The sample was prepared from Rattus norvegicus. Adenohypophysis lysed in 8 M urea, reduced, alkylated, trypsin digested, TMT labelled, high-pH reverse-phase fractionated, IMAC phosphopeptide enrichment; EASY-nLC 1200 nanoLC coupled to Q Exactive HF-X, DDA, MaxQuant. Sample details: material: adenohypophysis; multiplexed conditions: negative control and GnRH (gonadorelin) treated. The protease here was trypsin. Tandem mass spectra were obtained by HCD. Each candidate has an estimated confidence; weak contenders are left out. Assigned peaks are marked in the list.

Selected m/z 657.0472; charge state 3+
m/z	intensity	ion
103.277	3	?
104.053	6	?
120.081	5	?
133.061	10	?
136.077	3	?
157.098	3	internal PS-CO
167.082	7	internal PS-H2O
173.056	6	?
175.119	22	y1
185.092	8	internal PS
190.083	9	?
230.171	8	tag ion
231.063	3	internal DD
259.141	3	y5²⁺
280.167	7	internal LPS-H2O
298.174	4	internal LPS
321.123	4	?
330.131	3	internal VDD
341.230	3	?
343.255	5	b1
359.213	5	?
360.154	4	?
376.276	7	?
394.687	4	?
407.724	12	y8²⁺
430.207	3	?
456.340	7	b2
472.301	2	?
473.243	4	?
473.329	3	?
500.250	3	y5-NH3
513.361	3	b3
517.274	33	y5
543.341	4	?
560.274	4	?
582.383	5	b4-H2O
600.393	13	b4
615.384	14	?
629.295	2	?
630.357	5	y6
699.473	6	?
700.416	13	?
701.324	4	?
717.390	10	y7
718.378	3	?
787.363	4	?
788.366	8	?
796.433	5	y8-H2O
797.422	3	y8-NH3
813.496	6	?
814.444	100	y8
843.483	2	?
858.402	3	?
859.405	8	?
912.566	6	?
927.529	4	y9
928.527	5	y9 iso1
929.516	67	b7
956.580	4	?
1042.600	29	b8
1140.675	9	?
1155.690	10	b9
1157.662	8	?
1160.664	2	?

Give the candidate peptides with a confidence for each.
[TMT6plex]-LIGSVDDLLPSLPASSR [0.99]
Looks chimeric with: [TMT6plex]-EIIDLVLDR (2+, m/z 657.90): 472.301 [b2], 615.384 [y5], 813.496 [b5], 912.566 [b6], 956.580 [y8], 1140.675 [b8]